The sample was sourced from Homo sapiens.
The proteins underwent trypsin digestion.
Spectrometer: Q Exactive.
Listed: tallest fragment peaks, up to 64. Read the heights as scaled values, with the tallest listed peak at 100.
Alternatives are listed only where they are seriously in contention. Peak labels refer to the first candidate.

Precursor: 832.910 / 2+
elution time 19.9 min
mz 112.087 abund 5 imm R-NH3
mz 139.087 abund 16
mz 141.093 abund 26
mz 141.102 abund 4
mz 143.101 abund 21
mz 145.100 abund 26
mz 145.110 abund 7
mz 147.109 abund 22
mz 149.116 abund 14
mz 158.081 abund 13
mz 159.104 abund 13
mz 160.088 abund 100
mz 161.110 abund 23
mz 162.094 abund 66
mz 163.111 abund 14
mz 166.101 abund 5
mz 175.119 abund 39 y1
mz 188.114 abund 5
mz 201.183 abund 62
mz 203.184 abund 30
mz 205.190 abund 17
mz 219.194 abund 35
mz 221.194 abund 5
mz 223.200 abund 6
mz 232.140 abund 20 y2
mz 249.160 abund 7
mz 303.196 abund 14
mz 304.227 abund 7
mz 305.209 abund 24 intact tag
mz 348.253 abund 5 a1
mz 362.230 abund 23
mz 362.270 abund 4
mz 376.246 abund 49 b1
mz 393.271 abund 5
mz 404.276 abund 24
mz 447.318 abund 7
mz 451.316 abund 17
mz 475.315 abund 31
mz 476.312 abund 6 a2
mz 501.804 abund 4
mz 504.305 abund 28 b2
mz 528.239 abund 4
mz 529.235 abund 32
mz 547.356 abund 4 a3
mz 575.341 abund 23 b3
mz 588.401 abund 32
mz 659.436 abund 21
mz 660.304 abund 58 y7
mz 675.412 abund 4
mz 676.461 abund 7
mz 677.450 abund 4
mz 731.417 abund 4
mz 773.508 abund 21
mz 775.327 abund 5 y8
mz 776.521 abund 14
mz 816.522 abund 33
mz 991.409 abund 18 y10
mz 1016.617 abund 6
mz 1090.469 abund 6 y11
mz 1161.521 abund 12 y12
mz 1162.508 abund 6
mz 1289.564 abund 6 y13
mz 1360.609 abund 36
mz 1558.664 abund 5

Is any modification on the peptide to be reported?
Yes, it has an iTRAQ 8-plex tag on the N-terminus.

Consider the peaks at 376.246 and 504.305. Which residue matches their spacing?
Observed 128.059, residue mass 128.059, matched to glutamine (Q).

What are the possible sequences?
[iTRAQ8plex]-AQAVSEDAGGNEGR
Est. probability: 0.99

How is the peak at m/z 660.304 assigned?
You are looking at y7 at m/z 660.304, which corresponds to the last 7 residues (AGGNEGR), charge 1+.